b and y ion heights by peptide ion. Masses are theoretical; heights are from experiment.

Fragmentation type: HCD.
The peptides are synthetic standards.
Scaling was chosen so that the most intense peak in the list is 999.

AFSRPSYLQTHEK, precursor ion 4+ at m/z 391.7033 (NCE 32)
147.113; 377 (y1) / 207.111; 131 (y3++) / 219.113; 164 (b2) / 231.627; 16 (b4++) / 257.635; 49 (y4++)
276.155; 508 (y2) / 321.664; 33 (y5++) / 378.206; 82 (y6++) / 405.201; 16 (b7++) / 413.214; 737 (y3)
449.233; 115 (y11+++) / 461.743; 49 (b8++) / 462.246; 82 (b4) / 514.262; 999 (y4) / 551.780; 65 (y9++)
576.296; 147 (b10++) / 629.831; 65 (y10++) / 642.321; 720 (y5) / 646.331; 33 (b6) / 673.347; 442 (y11++)
755.405; 475 (y6) / 809.394; 16 (b7) / 918.468; 65 (y7) / 1005.500; 49 (y8) / 1102.553; 49 (y9)

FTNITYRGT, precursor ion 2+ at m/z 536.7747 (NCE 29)
249.123; 190 (b2) / 363.166; 140 (b3) / 496.251; 310 (y4) / 597.299; 779 (y5) / 710.383; 360 (y6)
824.426; 999 (y7) / 925.474; 250 (y8)

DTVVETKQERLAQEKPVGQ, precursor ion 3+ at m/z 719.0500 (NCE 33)
147.076; 593 (y1) / 204.098; 325 (y2) / 217.082; 709 (b2) / 303.166; 70 (y3) / 316.150; 511 (b3)
400.219; 999 (y4) / 415.219; 128 (b4) / 528.314; 139 (y5) / 544.261; 46 (b5) / 563.322; 46 (y10++)
593.807; 35 (b10++) / 627.844; 58 (y11++) / 657.357; 81 (y6) / 691.873; 151 (y12++) / 749.897; 35 (b13++)
755.920; 174 (y13++) / 785.415; 46 (y7) / 806.444; 418 (y14++) / 814.418; 105 (b14++) / 856.452; 70 (y8)
870.966; 616 (y15++) / 878.465; 163 (b15++) / 920.500; 651 (y16++) / 926.992; 35 (b16++) / 970.034; 139 (y17++)
976.526; 35 (b17++)

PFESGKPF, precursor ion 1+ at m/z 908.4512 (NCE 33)
245.128; 639 (b2) / 263.139; 250 (y2) / 374.171; 799 (b3) / 391.234; 140 (y3) / 461.203; 360 (b4)
518.225; 220 (b5) / 646.320; 999 (b6) / 743.372; 90 (b7)